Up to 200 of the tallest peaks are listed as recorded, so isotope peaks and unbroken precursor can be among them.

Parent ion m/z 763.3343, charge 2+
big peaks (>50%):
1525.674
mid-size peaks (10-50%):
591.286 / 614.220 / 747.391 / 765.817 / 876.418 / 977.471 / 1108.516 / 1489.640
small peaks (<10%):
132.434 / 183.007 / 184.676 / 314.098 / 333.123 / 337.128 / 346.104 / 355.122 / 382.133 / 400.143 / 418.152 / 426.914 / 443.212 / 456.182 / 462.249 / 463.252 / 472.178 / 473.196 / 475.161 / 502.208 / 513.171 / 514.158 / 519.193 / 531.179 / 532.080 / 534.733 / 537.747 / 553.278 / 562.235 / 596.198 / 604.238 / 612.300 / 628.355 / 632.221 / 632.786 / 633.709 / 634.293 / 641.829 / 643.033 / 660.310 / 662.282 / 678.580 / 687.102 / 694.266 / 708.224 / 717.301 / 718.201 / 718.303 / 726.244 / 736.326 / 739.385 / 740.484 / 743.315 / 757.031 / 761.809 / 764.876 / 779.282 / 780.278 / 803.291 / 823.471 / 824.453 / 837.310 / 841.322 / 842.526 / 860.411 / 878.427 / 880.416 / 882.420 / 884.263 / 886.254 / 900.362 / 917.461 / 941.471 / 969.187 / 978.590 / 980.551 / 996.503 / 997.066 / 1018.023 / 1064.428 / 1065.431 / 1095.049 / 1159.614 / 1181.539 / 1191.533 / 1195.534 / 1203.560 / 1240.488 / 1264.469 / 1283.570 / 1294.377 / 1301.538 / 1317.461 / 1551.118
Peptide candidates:
#1 ENSSMTEGVESEVK, 90%
PTMs: none
Elemental formula: C60H100N16O28S
Monoisotopic mass: 1524.6614 Da
Precursor mass error: -4.8 ppm
Share of listed intensity explained: 28%
Bonds covered: 7 of 13
Protein: Uncharacterized protein (PDIGIT_LOCUS6655, A0A9W4XUR3)
Location: 631-644
Species: Periconia digitata
Order not shown by the fragments: E1-S3, G8-V9, S11-K14
Annotation: 314.098 b3-NH3; 400.143 b4-H2O; 418.152 b4; 462.249 y4; 463.252 y4 13C; 531.179 b5-H2O; 591.286 y5; 632.221 b6-H2O; 632.786 y12-H2O^2; 747.391 y7; 779.282 b7; 876.418 y8; 977.471 y9; 1064.428 b10; 1065.431 b10 13C; 1108.516 y10; 1195.534 y11

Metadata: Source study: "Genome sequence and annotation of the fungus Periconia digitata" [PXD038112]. The sample was sourced from Periconia digitata. Proteomic data were generated to support genome annotation of the fungus Periconia digitata, grown in several liquid media. Mycelium proteins were extracted sequentially with different buffers and analysed by LC-MS/MS. The sample: strain: Y3 (CNCM I-4278); material: mycelium. enzyme=trypsin. Spectra from timsTOF Pro.